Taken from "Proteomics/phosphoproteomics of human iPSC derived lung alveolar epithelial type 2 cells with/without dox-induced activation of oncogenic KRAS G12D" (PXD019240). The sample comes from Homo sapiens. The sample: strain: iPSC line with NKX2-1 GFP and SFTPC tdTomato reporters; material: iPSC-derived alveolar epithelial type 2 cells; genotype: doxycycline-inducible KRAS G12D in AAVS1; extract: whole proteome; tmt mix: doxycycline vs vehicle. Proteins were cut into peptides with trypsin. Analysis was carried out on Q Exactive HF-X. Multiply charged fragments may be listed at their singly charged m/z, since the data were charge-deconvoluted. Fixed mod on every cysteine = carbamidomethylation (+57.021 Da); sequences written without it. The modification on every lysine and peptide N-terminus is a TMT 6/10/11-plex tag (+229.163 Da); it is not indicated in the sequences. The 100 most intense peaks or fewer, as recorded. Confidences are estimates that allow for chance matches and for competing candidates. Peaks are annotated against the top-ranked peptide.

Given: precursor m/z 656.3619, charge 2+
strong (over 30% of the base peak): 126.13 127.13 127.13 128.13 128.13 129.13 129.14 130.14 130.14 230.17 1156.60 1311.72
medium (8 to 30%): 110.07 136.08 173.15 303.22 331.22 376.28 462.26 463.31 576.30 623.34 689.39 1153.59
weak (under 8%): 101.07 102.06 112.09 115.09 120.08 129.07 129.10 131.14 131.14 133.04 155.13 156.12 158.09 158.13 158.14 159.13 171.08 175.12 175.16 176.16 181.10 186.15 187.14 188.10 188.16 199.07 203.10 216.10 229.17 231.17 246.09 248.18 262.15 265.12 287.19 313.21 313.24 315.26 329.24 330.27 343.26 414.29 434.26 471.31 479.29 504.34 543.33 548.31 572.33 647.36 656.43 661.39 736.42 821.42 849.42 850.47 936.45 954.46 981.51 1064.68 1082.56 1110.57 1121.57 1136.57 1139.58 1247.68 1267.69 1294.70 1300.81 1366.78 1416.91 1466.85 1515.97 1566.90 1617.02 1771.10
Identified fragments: tag reporter = 129.13, tag reporter = 127.13, cleaved tag = 230.17, tag reporter = 128.13, tag reporter = 127.13, precursor = 1311.72, tag reporter = 126.13, tag reporter = 130.14, tag reporter = 130.14, tag reporter = 129.14, tag reporter = 128.13, b1 = 331.22, b3 = 576.30, y1 = 376.28, y3 = 623.34, y2 = 463.31, b2 = 462.26, b4 = 689.39, a1 = 303.22, y6 = 981.51, y4 = 736.42, y5 = 850.47, a4 = 661.39, cleaved tag M+1 = 231.17, b5 = 849.42, a5 = 821.42, a3 = 548.31, a2 = 434.26, tag reporter = 131.14, b6 = 936.45, tag reporter = 131.14, imm C(cam) = 133.04, precursor-H2O 2+ = 647.36
Best match: TMNLCSK [99%]
Modified residues: only the fixed ones | Calculated mass: 1310.7092 Da | Protein: AN1-type zinc finger protein 3 (ZFAND3, Q9H8U3) | Position in protein: 28-34